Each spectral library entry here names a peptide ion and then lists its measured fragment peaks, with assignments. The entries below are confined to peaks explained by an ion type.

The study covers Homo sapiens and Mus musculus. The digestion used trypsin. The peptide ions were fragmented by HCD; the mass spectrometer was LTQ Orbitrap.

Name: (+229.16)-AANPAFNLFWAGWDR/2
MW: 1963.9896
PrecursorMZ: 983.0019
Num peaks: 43
120.081 23 Imm-F
158.092 11 y1-NH3
159.091 38 Imm-W
169.097 16 PA internal
175.119 76 y1
212.102 10 NP internal
230.170 100 cleaved tag
244.108 7 GW internal
262.118 16 FN internal
273.119 17 y2-NH3
273.212 42 a1
283.140 7 ANP internal
301.207 72 b1
315.145 9 WAG internal
316.165 11 PAF internal
334.155 7 FW internal
344.250 25 a2
372.245 60 b2
375.202 17 FNL internal
430.208 25 NPAF internal
458.293 29 a3
486.288 94 b3
516.219 7 y4-NH3
533.246 14 y4
543.292 14 PAFNL internal
583.340 12 b4
604.283 15 y5
626.382 12 a5
654.377 35 b5
773.451 8 a6
790.362 14 y6
801.446 14 b6
915.488 30 b7
937.430 12 y7
1028.572 11 b8
1029.573 12 b8 isotope
1050.513 7 y8
1164.556 8 y9
1165.559 11 y9 isotope
1175.641 6 b9
1176.643 9 b9 isotope
1311.623 6 y10
1479.713 14 y12
Reliability: 99%

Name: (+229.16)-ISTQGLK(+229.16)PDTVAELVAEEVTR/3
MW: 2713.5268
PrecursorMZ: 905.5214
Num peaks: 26
175.119 28 y1
230.170 100 cleaved tag
259.140 6 y2-NH3
315.259 15 a1
343.254 18 b1
375.235 8 y3
430.286 17 b2
504.277 11 y4
531.334 8 b3
593.881 22 b7++
659.393 8 b4
699.921 22 b9++
704.356 7 y6
716.414 13 b5
750.443 5 b10++
750.946 6 b10++ isotope
799.979 6 b11++
801.503 7 a6
803.425 7 y7
829.498 9 b6
900.018 12 b13++
900.520 22 b13++ isotope
916.509 12 y8
1316.702 22 y12
1528.782 24 y14
1529.784 33 y14 isotope
Reliability: 90%

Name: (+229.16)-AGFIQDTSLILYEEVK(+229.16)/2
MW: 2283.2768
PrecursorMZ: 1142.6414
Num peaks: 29
120.081 8 Imm-F
136.076 7 Imm-Y
201.123 6 SL internal
230.170 100 cleaved tag
273.211 20 a1
277.154 6 LY internal
301.207 23 b1
358.229 37 b2
376.276 65 y1
475.344 34 y2
477.303 47 a3
505.297 60 b3
590.386 17 a4
604.385 18 y3
618.380 33 b4
733.426 19 y4
746.438 18 b5
861.465 48 b6
896.490 16 y5
962.512 12 b7
1009.574 16 y6
1031.535 10 b8-H2O
1049.545 40 b8
1134.631 15 a9
1144.613 13 b9-H2O
1162.627 28 b9
1163.630 38 b9 isotope
1275.714 14 b10
1276.712 15 b10 isotope
Reliability: 99%

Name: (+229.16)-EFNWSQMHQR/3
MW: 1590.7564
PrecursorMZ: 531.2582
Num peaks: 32
110.071 30 Imm-H
120.081 7 Imm-F
158.092 3 y1-NH3
159.092 100 Imm-W
175.119 28 y1
216.098 4 SQ internal
220.622 7 y3++
230.170 36 cleaved tag
266.125 11 HQ internal
269.106 8 MH internal
286.151 10 y2-NH3
303.177 18 y2
331.218 12 a1
359.213 37 b1
397.165 7 QMH internal
423.210 9 y3-NH3
440.236 28 y3
478.286 13 a2
506.281 40 b2
554.250 5 y4-NH3
571.276 30 y4
592.329 21 a3
620.323 88 b3
682.308 13 y5-NH3
699.334 23 y5
769.341 7 y6-NH3
778.407 10 a4
786.366 31 y6
806.402 10 b4
875.423 6 b5-H2O
893.434 6 b5
1021.492 3 b6
Reliability: 99%

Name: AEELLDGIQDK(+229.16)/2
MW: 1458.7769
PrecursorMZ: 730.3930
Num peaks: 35
173.092 45 a2
199.180 6 LL-CO internal
201.087 100 b2
215.139 14 EL-CO internal
225.123 3 EL-H2O internal
227.175 3 LL internal
229.118 5 LD internal
230.170 49 cleaved tag
231.097 2 EE-CO internal
241.082 6 EE-H2O internal
243.134 12 EL internal
244.092 3 QD internal
259.092 12 EE internal
286.139 10 LDG internal
302.134 3 a3
312.119 5 b3-H2O
330.129 47 b3
342.201 2 LLD internal
354.166 6 EEL-H2O internal
372.176 5 EEL internal
376.276 61 y1
415.218 3 a4
443.213 5 b4
491.303 25 y2
601.349 4 y3-H2O
602.334 12 y3-NH3
619.361 41 y3
732.444 8 y4
772.439 2 y5-NH3
789.466 32 y5
886.480 2 y6-H2O
887.464 3 y6-NH3
904.493 28 y6
1017.576 10 y7
1130.659 2 y8
Reliability: 99%